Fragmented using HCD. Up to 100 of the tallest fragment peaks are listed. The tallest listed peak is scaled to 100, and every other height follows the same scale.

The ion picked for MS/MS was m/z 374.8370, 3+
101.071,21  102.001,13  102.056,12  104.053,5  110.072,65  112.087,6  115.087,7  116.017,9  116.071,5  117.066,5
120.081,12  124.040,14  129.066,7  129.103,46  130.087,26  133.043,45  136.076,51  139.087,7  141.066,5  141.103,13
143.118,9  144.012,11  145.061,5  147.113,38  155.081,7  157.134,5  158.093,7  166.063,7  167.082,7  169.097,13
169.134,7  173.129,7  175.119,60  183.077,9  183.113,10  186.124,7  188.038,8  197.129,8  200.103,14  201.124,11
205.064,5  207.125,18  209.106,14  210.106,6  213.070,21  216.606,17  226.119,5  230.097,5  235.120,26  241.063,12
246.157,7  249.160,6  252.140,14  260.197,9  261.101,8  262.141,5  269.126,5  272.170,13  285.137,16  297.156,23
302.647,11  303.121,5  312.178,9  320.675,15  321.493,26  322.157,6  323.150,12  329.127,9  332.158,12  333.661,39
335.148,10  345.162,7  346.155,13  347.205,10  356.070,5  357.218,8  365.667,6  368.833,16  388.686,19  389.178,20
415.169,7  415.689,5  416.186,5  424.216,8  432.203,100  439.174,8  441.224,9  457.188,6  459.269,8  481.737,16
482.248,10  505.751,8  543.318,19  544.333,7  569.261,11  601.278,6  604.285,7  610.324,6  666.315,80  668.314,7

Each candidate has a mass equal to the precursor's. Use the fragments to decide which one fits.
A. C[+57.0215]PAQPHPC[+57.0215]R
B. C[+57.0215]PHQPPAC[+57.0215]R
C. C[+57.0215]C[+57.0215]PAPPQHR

A fits best.

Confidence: very strong
Peak annotations: 175.119 y(1) | 335.148 y(2) | 432.203 y(3) | 216.606 y(3)++ | 569.261 y(4) | 285.137 y(4)++ | 666.315 y(5) | 333.661 y(5)++ | 481.737 y(8)++ | 321.493 y(8)+++ | 329.127 b(3) | 457.188 b(4) | 346.155 b(6)++ | 158.093 y(1)-NH3 | 389.178 y(6)-NH3++ | 439.174 b(4)-H2O | 133.043 a(1) | 230.097 a(2) | 368.833 prec-H2O+++ | 297.156 internal PAQ | 101.071 imm. Q | 110.072 imm. H | 112.087 imm. R-NH3